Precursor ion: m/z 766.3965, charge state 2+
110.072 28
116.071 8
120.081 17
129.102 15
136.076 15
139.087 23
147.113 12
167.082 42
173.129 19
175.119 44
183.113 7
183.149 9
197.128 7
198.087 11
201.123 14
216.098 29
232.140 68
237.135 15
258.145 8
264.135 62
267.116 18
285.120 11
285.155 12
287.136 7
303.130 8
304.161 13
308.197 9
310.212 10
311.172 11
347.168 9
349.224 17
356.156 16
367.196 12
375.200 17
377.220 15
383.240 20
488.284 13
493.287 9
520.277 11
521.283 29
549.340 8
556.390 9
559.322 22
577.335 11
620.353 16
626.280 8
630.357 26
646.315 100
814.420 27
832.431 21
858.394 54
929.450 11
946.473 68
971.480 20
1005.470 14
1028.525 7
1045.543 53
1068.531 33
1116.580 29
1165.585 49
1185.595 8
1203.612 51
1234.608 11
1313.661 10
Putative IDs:
1) ISQSAVNW[Oxidation]AALAER [highly likely, 90%]
Molecular formula: C66H106N20O22 | Theoretical neutral mass: 1530.7791 Da | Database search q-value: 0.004
Identified fragments:
175.119	y1+ +R
304.161	y2+ +E
375.200	y3+ +A
488.284	y4+ +L
559.322	y5+ +A
630.357	y6+ +A
832.431	y7+ +W[Oxidation]
946.473	y8+ +N
1045.543	y9+ +V
1116.580	y10+ +A
1203.612	y11+ +S
201.123	b2+ +IS
287.136	y2-NH3+
814.420	y7-H2O+
929.450	y8-NH3+
1028.525	y9-NH3+
1185.595	y11-H2O+
1313.661	y12-H2O+
183.113	b2-H2O+
311.172	b3-H2O+
173.129	a2+
258.145	SAV internal
285.120	SQS-H2O internal
285.155	AVN internal
303.130	SQS internal

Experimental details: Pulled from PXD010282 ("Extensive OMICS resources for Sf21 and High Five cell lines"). Organisms in this study: Spodoptera frugiperda and Trichoplusia ni. Sample conditions: strain: Sf21; material: cells; extract: tryptic peptides, high pH reversed-phase prefractionated; method: MaxQuant Andromeda peak list, HCD FTMS. The peptides come from proteins digested with trypsin. Fragment peaks have been charge-reduced to 1+ wherever their charge could be determined.